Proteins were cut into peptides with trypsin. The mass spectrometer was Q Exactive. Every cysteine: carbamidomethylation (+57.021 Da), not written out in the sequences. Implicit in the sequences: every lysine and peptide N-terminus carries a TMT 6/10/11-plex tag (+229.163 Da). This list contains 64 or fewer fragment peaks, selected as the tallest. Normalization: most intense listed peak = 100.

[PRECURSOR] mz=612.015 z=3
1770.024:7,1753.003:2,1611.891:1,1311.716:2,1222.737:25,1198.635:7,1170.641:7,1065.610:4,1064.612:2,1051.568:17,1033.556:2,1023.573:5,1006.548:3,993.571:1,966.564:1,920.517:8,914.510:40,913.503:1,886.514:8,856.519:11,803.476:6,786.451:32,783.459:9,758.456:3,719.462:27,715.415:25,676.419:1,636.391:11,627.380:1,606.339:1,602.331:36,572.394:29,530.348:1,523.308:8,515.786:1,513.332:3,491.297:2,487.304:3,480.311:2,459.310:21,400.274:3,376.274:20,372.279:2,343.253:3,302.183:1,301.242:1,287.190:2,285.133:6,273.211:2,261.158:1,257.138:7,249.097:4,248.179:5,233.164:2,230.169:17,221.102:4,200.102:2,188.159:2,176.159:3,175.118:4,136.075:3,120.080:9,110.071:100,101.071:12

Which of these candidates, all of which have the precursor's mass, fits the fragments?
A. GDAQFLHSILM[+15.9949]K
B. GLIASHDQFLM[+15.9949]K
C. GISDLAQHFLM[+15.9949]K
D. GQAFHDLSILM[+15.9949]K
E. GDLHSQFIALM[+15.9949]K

Candidate C: GISDLAQHFLM[+15.9949]K.

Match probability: 99%
Peak assignments:
101.07	imm. Q
110.07	imm. H
120.08	imm. F
200.10	internal AQ
230.17	whole tag
233.16	internal FL-CO
257.14	internal HF-CO
261.16	internal FL
285.13	internal HF
287.19	b1
372.28	a2
376.27	y1
400.27	b2
459.31	a3
487.30	b3
523.31	y2
572.39	y3-CH4SO
602.33	b4
606.34	precursor-NH3^3+
636.39	y3
715.42	b5
719.46	y4-CH4SO
758.46	a6
783.46	y4
786.45	b6
856.52	y5-CH4SO
886.51	a7
914.51	b7
920.52	y5
1023.57	a8
1033.56	b8-H2O
1051.57	b8
1170.64	a9
1198.64	b9
1311.72	b10